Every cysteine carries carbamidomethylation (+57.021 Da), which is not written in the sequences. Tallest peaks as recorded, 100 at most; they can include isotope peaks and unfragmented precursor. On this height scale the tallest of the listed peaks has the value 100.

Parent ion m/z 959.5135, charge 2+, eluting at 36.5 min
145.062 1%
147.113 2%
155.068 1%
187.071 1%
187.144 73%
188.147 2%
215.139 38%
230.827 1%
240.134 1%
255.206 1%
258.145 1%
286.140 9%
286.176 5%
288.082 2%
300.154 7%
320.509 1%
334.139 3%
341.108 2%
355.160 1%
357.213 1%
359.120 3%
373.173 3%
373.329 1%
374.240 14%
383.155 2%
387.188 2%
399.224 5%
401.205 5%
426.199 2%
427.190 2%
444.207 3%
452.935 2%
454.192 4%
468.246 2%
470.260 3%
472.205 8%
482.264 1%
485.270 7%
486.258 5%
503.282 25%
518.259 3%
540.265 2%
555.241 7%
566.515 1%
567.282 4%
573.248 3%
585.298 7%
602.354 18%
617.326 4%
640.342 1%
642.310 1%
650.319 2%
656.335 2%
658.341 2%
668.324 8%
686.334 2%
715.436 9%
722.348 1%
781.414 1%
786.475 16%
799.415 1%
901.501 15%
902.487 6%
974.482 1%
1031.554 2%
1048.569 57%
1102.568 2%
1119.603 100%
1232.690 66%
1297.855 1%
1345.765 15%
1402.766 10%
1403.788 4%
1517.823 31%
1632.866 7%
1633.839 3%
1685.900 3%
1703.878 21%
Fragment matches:
147.113	y1
187.071	internal AD
187.144	a2
188.147	a2 iso1
215.139	b2
286.140	internal N(+0.98)GL
286.176	b3
288.082	internal DN(+0.98)G
300.154	internal IAD
334.139	internal AFD
357.213	y3-NH3
359.120	internal ADN(+0.98)G
374.240	y3
399.224	internal N(+0.98)GLL
401.205	b4
485.270	y4-H2O
486.258	y4-NH3
503.282	y4
555.241	b6-H2O
573.248	b6
602.354	y5
658.341	a7
668.324	b7-H2O
686.334	b7
715.436	y6
781.414	b8-H2O
786.475	y7
799.415	b8
901.501	y8
1031.554	y9-NH3
1048.569	y9
1102.568	y10-NH3
1119.603	y10
1232.690	y11
1345.765	y12
1517.823	y14
1632.866	y15
1703.878	y16
Candidate: TIADN(+0.98)GLLAFDALVENLK (prob. 75%)
Measured neutral mass: 1917.012 Da

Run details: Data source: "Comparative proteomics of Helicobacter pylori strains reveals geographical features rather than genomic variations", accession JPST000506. enzyme=trypsin.